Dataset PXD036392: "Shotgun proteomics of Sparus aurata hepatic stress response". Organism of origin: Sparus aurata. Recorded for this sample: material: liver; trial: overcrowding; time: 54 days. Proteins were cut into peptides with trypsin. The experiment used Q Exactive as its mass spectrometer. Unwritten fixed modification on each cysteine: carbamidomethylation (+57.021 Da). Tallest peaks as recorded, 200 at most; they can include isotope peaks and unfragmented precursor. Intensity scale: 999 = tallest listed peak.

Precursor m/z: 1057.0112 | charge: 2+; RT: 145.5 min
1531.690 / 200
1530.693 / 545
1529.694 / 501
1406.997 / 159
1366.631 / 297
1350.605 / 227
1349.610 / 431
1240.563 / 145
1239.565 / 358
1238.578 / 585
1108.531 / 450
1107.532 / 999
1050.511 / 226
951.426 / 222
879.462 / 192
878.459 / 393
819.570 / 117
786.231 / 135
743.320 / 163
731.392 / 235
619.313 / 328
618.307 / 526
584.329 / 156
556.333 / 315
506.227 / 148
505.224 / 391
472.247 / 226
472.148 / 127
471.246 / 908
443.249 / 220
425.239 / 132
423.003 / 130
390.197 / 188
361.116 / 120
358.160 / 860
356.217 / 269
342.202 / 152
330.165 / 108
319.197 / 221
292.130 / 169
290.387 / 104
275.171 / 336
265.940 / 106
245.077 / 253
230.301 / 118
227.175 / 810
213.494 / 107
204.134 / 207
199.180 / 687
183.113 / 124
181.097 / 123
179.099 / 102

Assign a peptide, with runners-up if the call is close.
1. LLEDIYQMGGDFLLDDAGK (99%)

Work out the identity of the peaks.
204.134 [y(2)]; 275.171 [y(3)]; 390.197 [y(4)]; 505.224 [y(5)]; 618.307 [y(6)]; 731.392 [y(7)]; 878.459 [y(8)]; 1050.511 [y(10)]; 1107.532 [y(11)]; 1238.578 [y(12)]; 1366.631 [y(13)]; 1529.694 [y(14)]; 227.175 [b(2)]; 356.217 [b(3)]; 471.246 [b(4)]; 584.329 [b(5)]; 1349.610 [y(13)-17]; 199.180 [a(2)]; 443.249 [a(4)]; 556.333 [a(5)]; 245.077 [int(ED)]; 292.130 [int(YQ)]; 342.202 [int(LLD)]; 358.160 [int(LED)]; 361.116 [int(MGGD)]; 472.247 [b(4) isotope]; 506.227 [y(5) isotope]; 619.313 [y(6) isotope]; 879.462 [y(8) isotope]; 1108.531 [y(11) isotope]; 1350.605 [y(13)-17 isotope]; 1530.693 [y(14) isotope]; 1531.690 [y(14) 2nd isotope]

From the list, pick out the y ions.
y2, y3, y4, y5, y6, y7, y8, y10, y11, y12, y13 and y14.

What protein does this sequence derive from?
Uncharacterized protein (selenol, A0A671V557), residues 238 to 256.

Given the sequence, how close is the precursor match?
Computed m/z 1057.0115, giving -0.3 ppm error.

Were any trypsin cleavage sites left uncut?
No.